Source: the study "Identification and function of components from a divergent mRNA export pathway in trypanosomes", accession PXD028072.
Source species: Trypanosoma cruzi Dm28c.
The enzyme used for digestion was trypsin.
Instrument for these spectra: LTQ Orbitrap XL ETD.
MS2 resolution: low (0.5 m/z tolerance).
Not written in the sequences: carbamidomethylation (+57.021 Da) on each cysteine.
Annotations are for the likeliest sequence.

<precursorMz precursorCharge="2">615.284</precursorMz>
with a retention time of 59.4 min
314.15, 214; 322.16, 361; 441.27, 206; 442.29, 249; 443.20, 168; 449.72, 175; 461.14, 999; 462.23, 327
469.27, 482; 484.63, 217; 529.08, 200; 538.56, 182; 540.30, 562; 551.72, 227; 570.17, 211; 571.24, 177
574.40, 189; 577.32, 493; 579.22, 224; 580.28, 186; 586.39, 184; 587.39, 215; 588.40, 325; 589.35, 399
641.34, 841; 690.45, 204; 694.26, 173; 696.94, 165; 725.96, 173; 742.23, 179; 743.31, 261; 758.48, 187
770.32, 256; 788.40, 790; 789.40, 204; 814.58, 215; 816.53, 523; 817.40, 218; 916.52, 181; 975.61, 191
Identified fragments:
y2 +FR 322.16
y3 +M[+15.9949] 469.27
y4 +A 540.30
y5 +T 641.34
y6 +F 788.40
y7 +Q 916.52
y9 2+ +GE 551.72
b3 +[+27.9949]-VGE 314.15
b4 +Q 442.29
b5 +F 589.35
b6 +T 690.45
b7-H2O 743.31
y6 iso1 789.40
ID: [+27.9949]-VGEQFTAM[+15.9949]FR 90%
Elemental formula: C54H80N14O17S | Calculated monoisotopic mass: 1228.5547 Da | Observed mass: 1228.553 Da